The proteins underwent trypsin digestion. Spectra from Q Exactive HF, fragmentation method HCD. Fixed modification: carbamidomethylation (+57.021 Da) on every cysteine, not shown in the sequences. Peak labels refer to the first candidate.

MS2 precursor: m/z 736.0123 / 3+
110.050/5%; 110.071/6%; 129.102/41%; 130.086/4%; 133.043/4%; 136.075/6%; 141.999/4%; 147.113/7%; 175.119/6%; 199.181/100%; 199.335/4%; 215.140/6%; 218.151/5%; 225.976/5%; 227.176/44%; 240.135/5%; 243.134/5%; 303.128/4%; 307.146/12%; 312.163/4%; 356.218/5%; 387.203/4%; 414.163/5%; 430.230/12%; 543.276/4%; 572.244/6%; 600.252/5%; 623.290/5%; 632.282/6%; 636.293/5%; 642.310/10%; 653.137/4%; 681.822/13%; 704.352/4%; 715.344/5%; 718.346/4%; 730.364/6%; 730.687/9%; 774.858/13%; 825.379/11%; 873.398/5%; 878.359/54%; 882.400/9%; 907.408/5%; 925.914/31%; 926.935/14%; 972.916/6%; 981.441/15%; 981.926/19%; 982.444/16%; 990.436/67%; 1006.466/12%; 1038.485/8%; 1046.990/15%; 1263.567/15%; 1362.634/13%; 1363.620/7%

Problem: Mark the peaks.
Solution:
- 129.102: y1-H2O
- 130.086: y1-NH3
- 133.043: imm(C(cam))
- 147.113: y1
- 199.181: a2
- 215.140: internal-LE-CO
- 227.176: b2
- 243.134: internal-LE
- 303.128: internal-SNT
- 307.146: y2
- 356.218: b3
- 387.203: internal-TWV
- 632.282: y10²⁺
- 681.822: y11²⁺
- 774.858: y12²⁺
- 825.379: y13²⁺
- 873.398: y14-H2O²⁺
- 878.359: y7
- 882.400: y14²⁺
- 925.914: y15²⁺
- 981.441: y16-H2O²⁺
- 981.926: y16-NH3²⁺
- 990.436: y16²⁺
- 1006.466: y8
- 1038.485: y17-NH3²⁺
- 1046.990: y17²⁺
- 1263.567: y10
- 1362.634: y11

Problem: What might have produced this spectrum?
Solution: LLESNTWVEQKPSEEECK - 99%